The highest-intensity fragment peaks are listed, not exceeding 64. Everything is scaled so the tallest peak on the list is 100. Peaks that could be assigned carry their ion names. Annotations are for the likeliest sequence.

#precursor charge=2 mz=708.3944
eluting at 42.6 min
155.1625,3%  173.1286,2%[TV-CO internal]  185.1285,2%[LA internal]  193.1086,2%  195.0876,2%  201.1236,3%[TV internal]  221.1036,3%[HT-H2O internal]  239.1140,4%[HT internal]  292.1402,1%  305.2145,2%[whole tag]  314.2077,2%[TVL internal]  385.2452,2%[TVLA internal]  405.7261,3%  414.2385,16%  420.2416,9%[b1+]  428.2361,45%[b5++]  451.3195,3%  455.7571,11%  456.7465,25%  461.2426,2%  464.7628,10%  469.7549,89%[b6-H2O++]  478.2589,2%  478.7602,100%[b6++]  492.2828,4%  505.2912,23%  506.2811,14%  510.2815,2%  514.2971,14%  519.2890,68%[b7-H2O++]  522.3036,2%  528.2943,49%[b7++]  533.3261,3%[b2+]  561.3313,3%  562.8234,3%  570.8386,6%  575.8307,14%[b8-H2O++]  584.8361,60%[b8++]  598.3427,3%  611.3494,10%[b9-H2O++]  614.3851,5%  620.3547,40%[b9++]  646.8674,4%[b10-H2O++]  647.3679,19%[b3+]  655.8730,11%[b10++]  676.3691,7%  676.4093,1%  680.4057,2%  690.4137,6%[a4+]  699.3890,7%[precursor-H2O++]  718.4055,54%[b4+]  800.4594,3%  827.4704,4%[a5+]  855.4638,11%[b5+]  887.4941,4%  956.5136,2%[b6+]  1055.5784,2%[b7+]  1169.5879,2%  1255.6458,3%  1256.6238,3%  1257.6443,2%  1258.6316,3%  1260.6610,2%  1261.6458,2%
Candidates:
1. [TMTpro]-DLNAHTVLAAS - secure
Chemical formula: C55[13C]7H103N15[15N]2O20; Calculated monoisotopic mass: 1414.7741 Da; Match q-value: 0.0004; Species: Mus musculus; Specificity: one end was not made by the enzyme; Order not fixed by the main ion series: none

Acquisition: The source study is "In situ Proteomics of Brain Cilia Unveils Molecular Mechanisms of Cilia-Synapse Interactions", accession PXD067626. The specimen is from Mus musculus. Sample conditions: extract: streptavidin-enriched biotinylated proteins; fraction: fraction 5. Protease used: trypsin. Fragmentation = HCD.